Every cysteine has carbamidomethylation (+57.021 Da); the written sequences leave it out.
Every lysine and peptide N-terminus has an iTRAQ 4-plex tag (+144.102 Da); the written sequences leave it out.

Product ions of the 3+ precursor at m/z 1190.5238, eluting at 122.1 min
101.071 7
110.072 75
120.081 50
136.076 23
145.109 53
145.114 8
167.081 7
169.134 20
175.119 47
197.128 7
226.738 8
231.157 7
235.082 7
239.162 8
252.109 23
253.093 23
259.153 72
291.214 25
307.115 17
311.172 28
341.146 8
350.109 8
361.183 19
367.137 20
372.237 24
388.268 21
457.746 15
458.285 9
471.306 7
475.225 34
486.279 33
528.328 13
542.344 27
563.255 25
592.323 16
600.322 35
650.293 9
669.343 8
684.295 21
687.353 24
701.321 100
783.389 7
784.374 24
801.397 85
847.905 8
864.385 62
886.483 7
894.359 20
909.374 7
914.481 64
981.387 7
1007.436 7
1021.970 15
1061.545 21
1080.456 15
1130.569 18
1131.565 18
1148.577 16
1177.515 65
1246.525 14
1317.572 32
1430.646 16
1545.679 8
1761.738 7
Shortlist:
- NLNNSNLFSPVNHDSEDLAS(+79.97)PSEYPENGER	confident, 99%
Precursor error: -0.2 ppm
Explained intensity: 83%
Bond coverage: 16 of 29
Source protein: Nuclear pore complex protein Nup98-Nup96 (Nup98, Q6PFD9)
Residues: 604-633
Taxon: Mus musculus
Order not shown by the fragments: P10-S20, S22-E23, P25-E26, G28-E29
What each peak is: 175.12 y(1) +R, 361.18 y(3) +GE, 475.23 y(4) +N, 701.32 y(6) +PE, 864.39 y(7) +Y, 1080.46 y(9) +SE, 1177.52 y(10) +P, 259.15 b(1) +N, 372.24 b(2) +L, 486.28 b(3) +N, 600.32 b(4) +N, 687.35 b(5) +S, 801.40 b(6) +N, 914.48 b(7) +L, 1061.55 b(8) +F, 1148.58 b(9) +S, 684.30 y(6)-17, 1246.53 y(11)-98, 1317.57 y(12)-98, 1430.65 y(13)-98, 1545.68 y(14)-98, 669.34 b(5)-18, 783.39 b(6)-18, 784.37 b(6)-17, 1130.57 b(9)-18, 1131.57 b(9)-17, 231.16 a(1), 458.29 a(3), 886.48 a(7), 169.13 PV-28 internal, 197.13 PV internal, 252.11 NH internal, 253.09 HD internal, 311.17 PVN internal, 341.15 PEN internal, 367.14 NHD internal, 563.26 PVNHD internal, 650.29 PVNHDS internal, 110.07 Imm-H, 120.08 Imm-F, 136.08 Imm-Y, 145.11 cleaved tag

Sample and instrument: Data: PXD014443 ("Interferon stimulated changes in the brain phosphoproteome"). Sample species: Mus musculus. Recorded for this sample: material: primary astrocytes; extract: singly phosphorylated peptides; fraction: 2. The protein sample was treated with trypsin for digestion. Run on Q Exactive.